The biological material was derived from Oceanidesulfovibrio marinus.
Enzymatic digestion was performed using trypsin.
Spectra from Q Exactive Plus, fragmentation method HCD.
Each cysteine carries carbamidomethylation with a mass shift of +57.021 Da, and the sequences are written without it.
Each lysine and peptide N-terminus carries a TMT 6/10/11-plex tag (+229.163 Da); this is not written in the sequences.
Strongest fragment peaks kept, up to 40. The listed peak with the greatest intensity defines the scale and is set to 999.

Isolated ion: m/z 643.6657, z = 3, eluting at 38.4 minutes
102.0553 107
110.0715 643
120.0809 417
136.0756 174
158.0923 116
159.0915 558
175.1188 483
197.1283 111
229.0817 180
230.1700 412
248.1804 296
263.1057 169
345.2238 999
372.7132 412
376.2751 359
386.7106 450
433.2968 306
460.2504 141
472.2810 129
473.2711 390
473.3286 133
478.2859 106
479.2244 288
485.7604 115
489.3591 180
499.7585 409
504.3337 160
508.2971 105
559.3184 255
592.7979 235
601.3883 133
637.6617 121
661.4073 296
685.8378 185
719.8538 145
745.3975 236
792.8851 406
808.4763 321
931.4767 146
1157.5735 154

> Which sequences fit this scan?
REQEPEWWVDGLR
Est. probability: 99%

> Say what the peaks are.
102.0553 imm(E)
158.0923 y1-NH3
159.0915 imm(W)
175.1188 y1
230.1700 whole tag
345.2238 y3
386.7106 b4++
460.2504 y4
499.7585 b6++
559.3184 y5
592.7979 b7++
637.6617 prec-H2O+++
685.8378 b8++
745.3975 y6
792.8851 b10++
931.4767 y7
1157.5735 y9

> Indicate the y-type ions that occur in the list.
y1, y3, y4, y5, y6, y7 and y9.

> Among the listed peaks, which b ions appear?
b4, b6, b7, b8 and b10.

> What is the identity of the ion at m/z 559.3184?
m/z 559.3184 is due to y5, that is, the last 5 residues (VDGLR), charge 1+.

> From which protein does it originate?
Xylulose kinase (xylB, A0ABX6NFZ9), residues 42 to 54.